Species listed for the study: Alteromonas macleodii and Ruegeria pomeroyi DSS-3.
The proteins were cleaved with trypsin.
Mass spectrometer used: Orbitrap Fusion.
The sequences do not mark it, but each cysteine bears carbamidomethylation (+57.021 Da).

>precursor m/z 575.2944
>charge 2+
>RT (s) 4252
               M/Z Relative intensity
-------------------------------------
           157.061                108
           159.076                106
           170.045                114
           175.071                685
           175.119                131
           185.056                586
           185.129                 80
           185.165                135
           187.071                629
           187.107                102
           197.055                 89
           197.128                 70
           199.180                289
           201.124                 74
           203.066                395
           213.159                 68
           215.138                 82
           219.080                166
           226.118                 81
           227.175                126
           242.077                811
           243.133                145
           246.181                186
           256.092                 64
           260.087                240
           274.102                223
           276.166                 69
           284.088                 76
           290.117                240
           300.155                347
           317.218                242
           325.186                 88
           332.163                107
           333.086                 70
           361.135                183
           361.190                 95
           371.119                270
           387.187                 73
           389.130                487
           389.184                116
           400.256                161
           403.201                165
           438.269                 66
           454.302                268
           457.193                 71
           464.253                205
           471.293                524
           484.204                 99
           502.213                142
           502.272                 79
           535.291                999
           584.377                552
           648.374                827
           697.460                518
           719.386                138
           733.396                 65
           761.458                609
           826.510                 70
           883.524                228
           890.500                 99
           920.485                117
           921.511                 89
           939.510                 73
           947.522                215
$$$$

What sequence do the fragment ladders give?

A precursor at m/z 575.2944 with charge 2+ means a neutral mass of 1148.574 Da.

y ions, from the C-terminus, starting at water plus a proton (19.018):
y2 246.181: +227.163 = tentatively K + V, order unknown
y3 317.218: +71.037 = A
y4 464.253: +147.035 = M(+15.99)
y5 535.291: +71.038 = A
y6 648.374: +113.083 = L/I
y7 761.458: +113.084 = L/I
y8 890.500: +129.042 = E
y9 947.522: +57.022 = G
MH+ - last y ion: 202.06 = tentatively A + M, or D + S, order unknown

Reading the b ions from the N-terminus, with a proton (1.007) as the start:
b2 203.066: +202.059 = tentatively A + M, or D + S, order unknown
b3 260.087: +57.021 = G
b4 389.130: +129.043 = E
b5 502.213: +113.083 = L/I

Together the steps give {202.059}GELLAM(+15.99)A{227.163}, with each open stretch written as its mass. Each L may be isoleucine.

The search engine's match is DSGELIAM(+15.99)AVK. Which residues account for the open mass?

DS weighs 202.059, for the gap of 202.059.
VK weighs 227.163, for the gap of 227.163.
Whole peptide: calculated 1148.575 Da, measured 1148.574.

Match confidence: secure, 99%
Annotation: 159.076: int(GE-28); 175.071: a2; 185.056: b2-18; 185.129: int(IA); 187.071: int(GE); 199.180: int(LI-28); 203.066: b2; 215.138: int(EL-28); 219.080: int(AM(+15.99)); 227.175: int(LI); 242.077: b3-18; 243.133: int(EL); 246.181: y2; 256.092: int(SGE-18); 260.087: b3; 274.102: int(SGE); 290.117: int(AM(+15.99)A); 300.155: int(GEL); 317.218: y3; 332.163: int(IAM(+15.99)); 361.135: a4; 371.119: b4-18; 387.187: int(SGEL); 389.130: b4; 389.184: int(AM(+15.99)AV); 400.256: y4-64; 403.201: int(IAM(+15.99)A); 464.253: y4; 471.293: y5-64; 484.204: b5-18; 502.213: b5; 535.291: y5; 584.377: y6-64; 648.374: y6; 697.460: y7-64; 761.458: y7; 883.524: y9-64; 890.500: y8; 947.522: y9